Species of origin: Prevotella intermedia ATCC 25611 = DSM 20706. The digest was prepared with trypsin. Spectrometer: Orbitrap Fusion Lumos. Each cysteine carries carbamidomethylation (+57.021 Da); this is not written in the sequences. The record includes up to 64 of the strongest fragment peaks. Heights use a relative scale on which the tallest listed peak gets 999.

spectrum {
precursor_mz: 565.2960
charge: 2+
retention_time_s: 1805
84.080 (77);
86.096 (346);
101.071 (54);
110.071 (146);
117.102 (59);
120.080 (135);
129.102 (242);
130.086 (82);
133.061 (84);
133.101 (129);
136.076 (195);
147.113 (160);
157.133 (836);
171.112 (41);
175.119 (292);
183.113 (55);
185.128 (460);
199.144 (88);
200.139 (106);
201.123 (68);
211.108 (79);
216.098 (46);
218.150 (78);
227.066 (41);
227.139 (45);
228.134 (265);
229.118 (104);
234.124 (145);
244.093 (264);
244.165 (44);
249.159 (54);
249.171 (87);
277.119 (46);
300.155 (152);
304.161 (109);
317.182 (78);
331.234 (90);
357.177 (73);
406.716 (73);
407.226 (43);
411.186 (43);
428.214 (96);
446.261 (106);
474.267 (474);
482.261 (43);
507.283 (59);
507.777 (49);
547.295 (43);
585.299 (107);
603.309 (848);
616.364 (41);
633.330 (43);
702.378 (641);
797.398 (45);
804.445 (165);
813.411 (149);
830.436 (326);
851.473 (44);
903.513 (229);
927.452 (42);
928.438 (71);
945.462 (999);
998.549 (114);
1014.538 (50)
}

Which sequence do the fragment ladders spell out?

Since the precursor at m/z 565.2960 has charge 2+, its neutral mass is 1128.577 Da.

Reading from the C-terminal end, the y series starts at water plus a proton (19.018):
y1 175.119: +156.101 = R
y2 304.161: +129.042 = E
y4 474.267: +170.106 = maybe A + V, or G + L/I; order not shown
y5 603.309: +129.042 = E
y6 702.378: +99.069 = V
y7 830.436: +128.058 = Q
y8 945.462: +115.026 = D
From the last y ion to the whole peptide (MH+): 184.12 = maybe A + L/I; order not shown

b-ion series, N-terminus onward, starting at 1.007 (a proton):
b2 185.128: +184.121 = maybe A + L/I; order not shown
b3 300.155: +115.027 = D
b4 428.214: +128.059 = Q

These steps get as far as [gap 184.121]DQVE[gap 170.106]ER, leaving the gaps open.

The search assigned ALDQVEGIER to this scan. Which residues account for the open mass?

AL weighs 184.121, for the gap of 184.121.
GI weighs 170.106, for the gap of 170.106.
Peptide mass: 1128.578 Da (calculated).

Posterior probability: 99%
Explained peaks: [(945.46, "y8"), (603.31, "y5"), (157.13, "a2"), (702.38, "y6"), (474.27, "y4"), (185.13, "b2"), (86.10, "imm(L/I)"), (830.44, "y7"), (175.12, "y1"), (244.09, "internal DQ"), (300.16, "b3"), (813.41, "y7-NH3"), (304.16, "y2"), (585.30, "y5-H2O"), (229.12, "internal LD"), (428.21, "b4"), (357.18, "internal LDQ"), (406.72, "y7-H2O++"), (928.44, "y8-NH3"), (201.12, "internal LD-CO"), (101.07, "imm(Q)"), (216.10, "internal DQ-CO"), (411.19, "b4-NH3"), (927.45, "y8-H2O"), (171.11, "internal GI")]
Likely also present: VQVTSAVDALK, 2+, precursor 565.82. Ions: y1 147.11, b2 228.13, y3 331.23, y4 446.26, y6 616.36, y8 804.45, y9 903.51